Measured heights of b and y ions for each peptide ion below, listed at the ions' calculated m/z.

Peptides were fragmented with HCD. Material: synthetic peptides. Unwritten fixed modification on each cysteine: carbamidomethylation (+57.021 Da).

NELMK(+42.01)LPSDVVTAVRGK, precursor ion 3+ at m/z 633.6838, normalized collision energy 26
1) [147.113, 2] y1+
2) [244.093, 44] b2+
3) [316.198, 3] y6++
4) [357.177, 43] b3+
5) [365.732, 2] y7++
6) [488.217, 4] b4+
7) [530.341, 7] y5+
8) [564.822, 67] y11++
9) [621.364, 56] y12++
10) [631.389, 23] y6+
11) [658.323, 9] b5+
12) [706.417, 70] y13++
13) [730.457, 15] y7+
14) [771.407, 8] b6+
15) [771.937, 100] y14++
16) [828.479, 99] y15++
17) [1031.584, 3] y10+
18) [1128.637, 53] y11+
19) [1241.721, 4] y12+

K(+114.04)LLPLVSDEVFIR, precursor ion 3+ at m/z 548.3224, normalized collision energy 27
1) [175.119, 8] y1+
2) [283.687, 5] b4++
3) [288.203, 7] y2+
4) [340.229, 3] b5++
5) [356.229, 4] b2+
6) [389.708, 1] y6++
7) [389.763, 5] b6++
8) [433.224, 5] y7++
9) [433.279, 5] b7++
10) [435.271, 40] y3+
11) [469.313, 22] b3+
12) [482.759, 2] y8++
13) [490.792, 1] b8++
14) [534.340, 34] y4+
15) [555.314, 3] b9++
16) [566.366, 12] b4+
17) [587.827, 4] y10++
18) [663.382, 30] y5+
19) [679.450, 100] b5+
20) [778.409, 23] y6+
21) [778.519, 24] b6+
22) [865.441, 86] y7+
23) [964.510, 10] y8+
24) [980.578, 4] b8+
25) [1109.620, 7] b9+

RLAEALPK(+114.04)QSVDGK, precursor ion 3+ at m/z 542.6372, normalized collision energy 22
1) [204.134, 9] y2+
2) [271.158, 1] b5++
3) [319.161, 3] y3+
4) [327.700, 2] b6++
5) [470.272, 3] b4+
6) [486.759, 100] y8++
7) [497.296, 3] b8++
8) [505.262, 6] y5+
9) [541.309, 32] b5+
10) [543.301, 45] y9++
11) [561.325, 2] b9++
12) [578.820, 1] y10++
13) [633.320, 9] y6+
14) [654.393, 66] b6+
15) [711.889, 10] b12++
16) [875.458, 3] y7+
17) [972.511, 23] y8+

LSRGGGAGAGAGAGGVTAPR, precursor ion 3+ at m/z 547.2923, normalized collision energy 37
1) [175.119, 9] y1+
2) [201.123, 2] b2+
3) [272.172, 14] y2+
4) [300.167, 1] b7++
5) [328.677, 4] b8++
6) [329.188, 1] y7++
7) [343.209, 13] y3+
8) [357.224, 1] b3+
9) [364.196, 6] b9++
10) [392.707, 17] b10++
11) [428.225, 7] b11++
12) [444.257, 57] y4+
13) [456.736, 8] b12++
14) [492.254, 1] b13++
15) [528.289, 2] b6+
16) [543.325, 12] y5+
17) [585.305, 1] y15++
18) [599.326, 6] b7+
19) [600.346, 29] y6+
20) [656.347, 27] b8+
21) [657.368, 100] y7+
22) [727.385, 14] b9+
23) [728.405, 24] y8+
24) [784.406, 56] b10+
25) [785.426, 65] y9+
26) [855.443, 10] b11+
27) [856.464, 9] y10+
28) [912.465, 20] b12+
29) [913.485, 13] y11+
30) [983.502, 1] b13+
31) [984.522, 1] y12+
32) [1097.545, 5] b15+

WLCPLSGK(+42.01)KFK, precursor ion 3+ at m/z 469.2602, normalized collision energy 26
1) [147.113, 4] y1+
2) [294.181, 5] y2+
3) [300.171, 9] b2+
4) [325.205, 2] y5++
5) [368.721, 7] y6++
6) [422.276, 3] y3+
7) [425.263, 4] y7++
8) [460.201, 6] b3+
9) [473.790, 49] y8++
10) [553.805, 100] y9++
11) [557.254, 3] b4+
12) [592.382, 2] y4+
13) [610.347, 39] y10++
14) [649.403, 15] y5+
15) [736.435, 37] y6+
16) [849.519, 6] y7+
17) [946.572, 34] y8+

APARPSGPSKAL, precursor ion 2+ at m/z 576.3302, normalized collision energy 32
1) [132.102, 3] y1+
2) [169.097, 6] b2+
3) [203.139, 7] y2+
4) [331.234, 9] y3+
5) [367.701, 7] b8++
6) [396.235, 13] b4+
7) [411.217, 3] b9++
8) [475.264, 53] b10++
9) [510.783, 100] b11++
10) [540.812, 13] y11++
11) [580.320, 4] b6+
12) [637.342, 24] b7+
13) [734.394, 3] b8+
14) [756.425, 6] y8+
15) [821.426, 58] b9+
16) [912.526, 3] y9+
17) [949.521, 19] b10+
18) [983.563, 4] y10+
19) [1020.559, 2] b11+
20) [1080.616, 3] y11+

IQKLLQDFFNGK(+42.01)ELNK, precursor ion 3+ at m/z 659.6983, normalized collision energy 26
1) [147.113, 15] y1+
2) [242.150, 36] b2+
3) [261.156, 18] y2+
4) [362.739, 4] b6++
5) [374.240, 8] y3+
6) [420.253, 20] b7++
7) [422.730, 6] y7++
8) [493.787, 16] b8++
9) [496.264, 16] y8++
10) [503.282, 20] y4+
11) [596.413, 13] b5+
12) [624.343, 5] b10++
13) [673.388, 6] y5+
14) [724.472, 7] b6+
15) [730.409, 73] y6+
16) [839.499, 20] b7+
17) [844.452, 100] y7+
18) [868.473, 49] y14++
19) [932.502, 24] y15++
20) [986.567, 27] b8+
21) [991.521, 57] y8+
22) [1133.635, 6] b9+
23) [1138.589, 8] y9+
24) [1253.616, 8] y10+

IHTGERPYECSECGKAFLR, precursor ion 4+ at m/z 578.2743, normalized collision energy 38
1) [175.119, 33] y1+
2) [251.150, 73] b2+
3) [288.203, 9] y2+
4) [317.705, 3] y5++
5) [346.216, 6] y6++
6) [352.198, 4] b3+
7) [426.231, 23] y7++
8) [435.271, 33] y3+
9) [506.309, 100] y4+
10) [534.269, 5] y9++
11) [539.578, 2] y13+++
12) [542.265, 2] b9++
13) [591.612, 1] y14+++
14) [614.284, 6] y10++
15) [622.280, 2] b10++
16) [634.404, 18] y5+
17) [653.633, 14] y16+++
18) [678.805, 4] y11++
19) [687.316, 34] y17+++
20) [691.425, 56] y6+
21) [733.002, 4] y18+++
22) [808.863, 7] y13++
23) [851.456, 46] y7+
24) [979.946, 8] y16++
25) [980.498, 15] y8+
26) [1030.470, 3] y17++
27) [1067.530, 10] y9+
28) [1227.561, 6] y10+